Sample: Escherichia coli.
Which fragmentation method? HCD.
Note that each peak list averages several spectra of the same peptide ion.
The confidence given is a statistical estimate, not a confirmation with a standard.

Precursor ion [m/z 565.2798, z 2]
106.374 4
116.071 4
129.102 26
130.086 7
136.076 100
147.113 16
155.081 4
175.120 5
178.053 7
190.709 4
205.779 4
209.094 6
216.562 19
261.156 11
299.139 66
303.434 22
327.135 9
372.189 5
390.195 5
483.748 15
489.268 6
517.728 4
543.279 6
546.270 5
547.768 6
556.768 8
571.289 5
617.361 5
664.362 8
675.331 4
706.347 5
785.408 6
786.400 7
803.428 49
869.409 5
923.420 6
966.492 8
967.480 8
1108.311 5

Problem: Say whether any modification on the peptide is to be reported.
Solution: No, none to report.

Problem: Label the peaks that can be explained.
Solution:
- 147.11: y1
- 261.16: y2
- 390.20: y3
- 489.27: y4
- 617.36: y5
- 803.43: y7
- 966.49: y8
- 483.75: y8++
- 327.14: b2
- 869.41: b7
- 129.10: y1-H2O
- 130.09: y1-NH3
- 372.19: y3-H2O
- 786.40: y7-NH3
- 299.14: a2
- 556.77: precursor-NH3++
- 136.08: imm Y
- 967.48: y8 13C

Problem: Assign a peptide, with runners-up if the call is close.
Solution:
#1 YYGEKVENK, secure, 99%

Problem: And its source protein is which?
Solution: Colicin I receptor (cirA, P17315), residues 294 to 302.